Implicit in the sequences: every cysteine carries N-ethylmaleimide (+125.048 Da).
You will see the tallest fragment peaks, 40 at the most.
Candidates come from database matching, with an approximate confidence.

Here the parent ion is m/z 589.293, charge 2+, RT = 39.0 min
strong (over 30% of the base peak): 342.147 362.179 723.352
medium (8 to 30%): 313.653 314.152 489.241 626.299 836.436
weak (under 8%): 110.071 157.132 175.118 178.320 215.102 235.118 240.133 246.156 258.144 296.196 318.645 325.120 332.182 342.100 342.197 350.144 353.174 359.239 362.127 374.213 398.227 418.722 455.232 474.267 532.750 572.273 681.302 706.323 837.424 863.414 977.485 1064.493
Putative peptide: LCIPHDQAR
Conf.: 99%
Competing matches: n/a
Modifications: only the fixed ones
Chemical formula: C50H80N16O15S
Calculated mass: 1176.5710 Da
Intensity explained: 88%
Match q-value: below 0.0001
Identified fragments:
m/z 175.118: y(1)
m/z 246.156: y(2)
m/z 374.213: y(3)
m/z 489.241: y(4)
m/z 626.299: y(5)
m/z 313.653: y(5)++
m/z 723.352: y(6)
m/z 362.179: y(6)++
m/z 836.436: y(7)
m/z 418.722: y(7)++
m/z 1064.493: y(8)
m/z 532.750: y(8)++
m/z 342.147: b(2)
m/z 455.232: b(3)
m/z 706.323: y(6)-NH3
m/z 353.174: y(6)-H2O++
m/z 314.152: a(2)
m/z 235.118: int(PH)
m/z 350.144: int(PHD)
m/z 110.071: H immonium

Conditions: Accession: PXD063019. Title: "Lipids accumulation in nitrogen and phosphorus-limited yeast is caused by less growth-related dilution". Organisms in this study: Yarrowia lipolytica and Rhodotorula toruloides. Digested with trypsin. The technique used to fragment the peptides was HCD.